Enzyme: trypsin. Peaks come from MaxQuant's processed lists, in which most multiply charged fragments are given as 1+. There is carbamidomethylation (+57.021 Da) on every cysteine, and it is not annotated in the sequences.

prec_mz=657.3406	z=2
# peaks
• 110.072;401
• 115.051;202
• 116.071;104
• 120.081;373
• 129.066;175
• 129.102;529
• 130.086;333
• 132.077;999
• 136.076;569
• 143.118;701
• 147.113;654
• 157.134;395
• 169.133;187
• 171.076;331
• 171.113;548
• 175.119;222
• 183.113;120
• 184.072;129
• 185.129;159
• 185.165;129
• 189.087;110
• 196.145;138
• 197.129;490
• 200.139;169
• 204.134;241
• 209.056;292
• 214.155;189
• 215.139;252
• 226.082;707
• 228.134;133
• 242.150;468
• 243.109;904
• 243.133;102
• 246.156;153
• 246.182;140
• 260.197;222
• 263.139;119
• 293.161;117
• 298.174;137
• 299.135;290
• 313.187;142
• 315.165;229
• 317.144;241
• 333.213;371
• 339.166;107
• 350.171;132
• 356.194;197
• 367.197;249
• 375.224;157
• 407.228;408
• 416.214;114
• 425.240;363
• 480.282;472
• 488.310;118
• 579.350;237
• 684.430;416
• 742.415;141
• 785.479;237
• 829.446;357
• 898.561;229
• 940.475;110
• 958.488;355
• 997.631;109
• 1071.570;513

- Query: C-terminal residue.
  Lysine, written K.

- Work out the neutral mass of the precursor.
  (m/z − 1.00728) × 2 = 1312.667 Da.

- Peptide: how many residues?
  Its length is 11 residues.

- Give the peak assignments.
  y1 (147.113), y2 (246.182), y3 (333.213), y4 (480.282), y5 (579.350), y6 (742.415), y7 (829.446), y8 (958.488), y9 (1071.570), b2 (243.109), b3 (356.194), y1-H2O (129.102), y1-NH3 (130.086), y8-H2O (940.475), b2-NH3 (226.082), b3-NH3 (339.166), int. SYV (350.171), immonium F (120.081), immonium Y (136.076)

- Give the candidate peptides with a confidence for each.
  NQLESYVFSVK
Confidence: 99%

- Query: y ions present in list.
  y1, y2, y3, y4, y5, y6, y7, y8 and y9.

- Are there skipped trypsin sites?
  None were missed.

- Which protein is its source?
  Heat shock protein 68-like (LOC118280708, A0A9R0DXR9, Spodoptera frugiperda), residues 538 to 548; it is shared, with other genes numbering 9.

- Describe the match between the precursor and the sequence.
  The theoretical m/z is 657.3404, which gives an error of +0.3 ppm.